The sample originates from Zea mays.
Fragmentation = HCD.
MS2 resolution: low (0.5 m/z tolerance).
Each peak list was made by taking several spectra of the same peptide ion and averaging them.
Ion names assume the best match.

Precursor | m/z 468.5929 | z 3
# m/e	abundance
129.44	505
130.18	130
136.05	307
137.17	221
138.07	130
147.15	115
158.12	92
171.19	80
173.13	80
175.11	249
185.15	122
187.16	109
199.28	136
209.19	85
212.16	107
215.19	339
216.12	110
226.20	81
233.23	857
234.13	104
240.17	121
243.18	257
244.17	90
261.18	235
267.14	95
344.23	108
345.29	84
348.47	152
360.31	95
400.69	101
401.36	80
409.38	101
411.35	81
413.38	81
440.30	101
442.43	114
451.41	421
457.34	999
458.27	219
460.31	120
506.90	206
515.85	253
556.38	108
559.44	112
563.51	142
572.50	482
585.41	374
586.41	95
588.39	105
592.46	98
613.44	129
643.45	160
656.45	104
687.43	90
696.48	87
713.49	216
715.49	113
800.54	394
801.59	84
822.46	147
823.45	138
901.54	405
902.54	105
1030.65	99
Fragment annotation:
  457.34 y4
  233.23 a2
  572.50 y10 2+
  451.41 y8 2+
  901.54 y8
  800.54 y7
  585.41 y5
  243.18 b2-H2O
  515.85 y9 2+
  175.11 y1
  261.18 b2
  458.27 y4 isotope
  713.49 y6
  902.54 y8 isotope
  440.30 y4-NH3
  400.69 y7 2+
  1030.65 y9
  360.31 y3
  158.12 y1-NH3
  696.48 y6-NH3
  801.59 y7 isotope
Best hit: FILETSQKPNAR [very strong]
Mods: none
Elemental formula: C62H102N18O19
Calculated mass: 1402.7569 Da
Intensity explained: 52%
Backbone bonds with an ion: 9 of 11